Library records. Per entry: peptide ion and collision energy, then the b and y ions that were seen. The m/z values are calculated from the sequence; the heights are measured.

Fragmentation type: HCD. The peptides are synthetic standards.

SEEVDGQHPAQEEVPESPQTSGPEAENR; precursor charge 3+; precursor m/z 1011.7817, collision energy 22
175.119,8 = y1
217.082,25 = b2
289.162,28 = y2
346.124,36 = b3
418.204,27 = y3
445.193,18 = b4
480.723,5 = y9(2+)
489.242,26 = y4
560.220,17 = b5
589.757,7 = b11(2+)
593.278,248 = y11(2+)
636.794,112 = y12(2+)
654.279,29 = b12(2+)
715.337,50 = y6
718.800,185 = b13(2+)
749.842,1000 = y14(2+)
768.334,204 = b14(2+)
772.358,117 = y7
799.376,70 = y15(2+)
816.860,22 = b15(2+)
859.390,75 = y8
863.898,6 = y16(2+)
881.382,46 = b16(2+)
882.359,44 = b8
924.898,114 = b17(2+)
928.419,6 = y17(2+)
960.438,76 = y9
973.424,9 = b18(2+)
1037.453,30 = b19(2+)
1050.449,9 = b10
1076.493,18 = y20(2+)
1087.977,21 = b20(2+)
1088.497,46 = y10
1131.493,26 = b21(2+)
1145.023,8 = y21(2+)
1160.004,20 = b22(2+)
1178.507,16 = b11
1185.549,188 = y11
1237.563,21 = y23(2+)
1272.582,56 = y12
1273.052,7 = b24(2+)
1295.076,21 = y24(2+)
1307.550,13 = b12
1308.570,11 = b25(2+)
1344.610,7 = y25(2+)
1373.092,5 = b26(2+)
1401.624,13 = y13
1409.132,7 = y26(2+)
1436.592,42 = b13
1498.677,195 = y14
1535.661,299 = b14
1761.756,16 = b16
1848.788,23 = b17

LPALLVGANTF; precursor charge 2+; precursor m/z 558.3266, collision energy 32
166.086,1000 = y1
211.144,214 = b2
267.134,432 = y2
282.181,763 = b3
395.265,860 = b4
508.349,400 = b5
607.418,316 = b6
664.439,260 = b7
735.476,274 = b8
849.519,262 = b9

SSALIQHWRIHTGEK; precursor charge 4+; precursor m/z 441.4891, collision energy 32
147.113,297 = y1
175.071,323 = b2
246.108,38 = b3
276.155,51 = y2
333.177,148 = y3
359.193,37 = b4
388.540,45 = y9(3+)
420.738,67 = y7(2+)
431.227,43 = y10(3+)
434.225,207 = y4
468.921,278 = y11(3+)
472.277,33 = b5
506.616,343 = y12(3+)
513.778,293 = y8(2+)
530.295,347 = y13(3+)
559.306,169 = y14(3+)
571.283,90 = y5
582.307,741 = y9(2+)
646.336,705 = y10(2+)
684.367,56 = y6
702.878,1000 = y11(2+)
759.420,322 = y12(2+)
840.469,55 = y7
1026.548,89 = y8
1163.607,65 = y9